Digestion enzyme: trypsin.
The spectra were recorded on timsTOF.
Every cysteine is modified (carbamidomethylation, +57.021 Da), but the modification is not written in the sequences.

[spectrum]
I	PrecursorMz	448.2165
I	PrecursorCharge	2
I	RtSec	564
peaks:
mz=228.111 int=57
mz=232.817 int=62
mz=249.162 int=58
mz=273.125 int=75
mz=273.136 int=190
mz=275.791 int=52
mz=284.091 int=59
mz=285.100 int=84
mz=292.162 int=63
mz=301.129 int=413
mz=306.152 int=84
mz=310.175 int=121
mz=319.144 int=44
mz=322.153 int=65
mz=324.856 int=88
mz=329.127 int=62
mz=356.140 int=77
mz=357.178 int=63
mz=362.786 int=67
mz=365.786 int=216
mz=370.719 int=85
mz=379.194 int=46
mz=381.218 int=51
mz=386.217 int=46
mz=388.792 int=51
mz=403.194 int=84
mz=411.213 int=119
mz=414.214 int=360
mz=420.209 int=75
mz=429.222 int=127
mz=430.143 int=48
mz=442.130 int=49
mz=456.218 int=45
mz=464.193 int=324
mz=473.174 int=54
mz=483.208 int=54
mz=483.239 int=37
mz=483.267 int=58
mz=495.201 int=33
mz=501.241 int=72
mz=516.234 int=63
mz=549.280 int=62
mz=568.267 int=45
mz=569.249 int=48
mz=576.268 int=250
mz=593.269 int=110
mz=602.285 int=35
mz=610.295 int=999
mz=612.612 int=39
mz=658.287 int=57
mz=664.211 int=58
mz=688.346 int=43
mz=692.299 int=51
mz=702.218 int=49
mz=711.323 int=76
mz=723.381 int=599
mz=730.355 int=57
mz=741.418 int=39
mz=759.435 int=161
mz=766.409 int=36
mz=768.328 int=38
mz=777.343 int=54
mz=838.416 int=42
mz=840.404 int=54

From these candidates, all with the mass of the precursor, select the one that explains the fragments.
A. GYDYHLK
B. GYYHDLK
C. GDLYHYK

Option C: GDLYHYK.

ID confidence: strong
Assigned peaks: y(2) (310.175); LYH internal (414.214); y(3)-H2O (429.222); YHY internal (464.193); y(4)-NH3 (593.269); y(4) (610.295); y(5) (723.381); y(6) (838.416)